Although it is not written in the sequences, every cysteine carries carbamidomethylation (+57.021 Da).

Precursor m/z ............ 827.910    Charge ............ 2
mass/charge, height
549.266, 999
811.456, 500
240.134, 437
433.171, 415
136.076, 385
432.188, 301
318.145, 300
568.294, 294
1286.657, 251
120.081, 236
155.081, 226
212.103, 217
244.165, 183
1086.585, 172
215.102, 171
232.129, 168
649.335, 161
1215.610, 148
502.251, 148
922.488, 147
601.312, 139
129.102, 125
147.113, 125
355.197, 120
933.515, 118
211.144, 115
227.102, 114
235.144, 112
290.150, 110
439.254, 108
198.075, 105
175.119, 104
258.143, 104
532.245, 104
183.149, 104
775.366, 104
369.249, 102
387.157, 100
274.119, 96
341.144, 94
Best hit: VYGSFLVNPEPGYNV
Estimated probability: 0.60
Assigned peaks: 120.08 (F immonium), 136.08 (Y immonium), 215.10 (y2-NH3), 232.13 (y2), 235.14 (a2), 318.15 (internal PGY), 341.14 (internal NPE), 432.19 (internal PGYN), 532.25 (y5-NH3), 549.27 (y5), 649.34 (b6-H2O), 775.37 (y7)

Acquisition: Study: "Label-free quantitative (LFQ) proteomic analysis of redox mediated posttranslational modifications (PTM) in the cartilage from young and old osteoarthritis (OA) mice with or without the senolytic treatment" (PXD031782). Species: Mus musculus. Sample conditions: strain: C57BL/6; material: knee joint cartilage; health: osteoarthritis (anterior cruciate ligament transection). The peptides result from digestion with trypsin. The measurements were made on Q Exactive HF.